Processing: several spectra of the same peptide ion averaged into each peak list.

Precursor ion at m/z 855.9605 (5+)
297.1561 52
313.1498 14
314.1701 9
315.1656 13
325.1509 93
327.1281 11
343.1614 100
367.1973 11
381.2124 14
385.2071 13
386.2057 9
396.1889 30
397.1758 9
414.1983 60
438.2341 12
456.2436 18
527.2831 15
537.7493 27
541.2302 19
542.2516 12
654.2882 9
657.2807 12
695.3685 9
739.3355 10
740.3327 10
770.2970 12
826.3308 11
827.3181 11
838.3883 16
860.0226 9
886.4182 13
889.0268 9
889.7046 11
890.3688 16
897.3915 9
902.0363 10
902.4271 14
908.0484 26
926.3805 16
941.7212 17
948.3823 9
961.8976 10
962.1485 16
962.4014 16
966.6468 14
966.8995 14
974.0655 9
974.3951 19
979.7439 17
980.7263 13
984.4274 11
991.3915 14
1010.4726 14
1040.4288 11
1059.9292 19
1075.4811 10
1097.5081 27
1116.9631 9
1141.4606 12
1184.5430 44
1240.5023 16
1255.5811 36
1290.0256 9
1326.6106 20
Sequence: ENVAPNNVDN(+0.98)N(+0.98)GVNTGSGGTMLHSDGSSMNNDGMTKDEEHK
Est. probability: 0.45
Could also be: ENVAPNNVDNN(+0.98)GVN(+0.98)TGSGGTMLHSDGSSMNNDGMTKDEEHK (prob. 0.15); ENVAPNN(+0.98)VDNN(+0.98)GVNTGSGGTMLHSDGSSMNNDGMTKDEEHK (prob. 0.10); ENVAPN(+0.98)NVDNN(+0.98)GVNTGSGGTMLHSDGSSMNNDGMTKDEEHK (prob. 0.10)
The site of the modification is ambiguous.
Matched peaks for the first candidate: 542.2516: y4+; 657.2807: y5+; 886.4182: y7+; 537.7493: y9++; 397.1758: y10+++; 890.3688: y16++; 991.3915: y18++; 1059.9292: y19++; 860.0226: y24+++; 889.0268: y25+++; 908.0484: y26+++; 941.7212: y27+++; 979.7439: y28+++; 343.1614: b3+; 414.1983: b4+; 739.3355: b7+; 838.3883: b8+; 1240.5023: b12+; 325.1509: b3-H2O+; 396.1889: b4-H2O+; 315.1656: a3+; 386.2057: a4+

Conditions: Taxon: Escherichia coli. Fragmentation technique: HCD.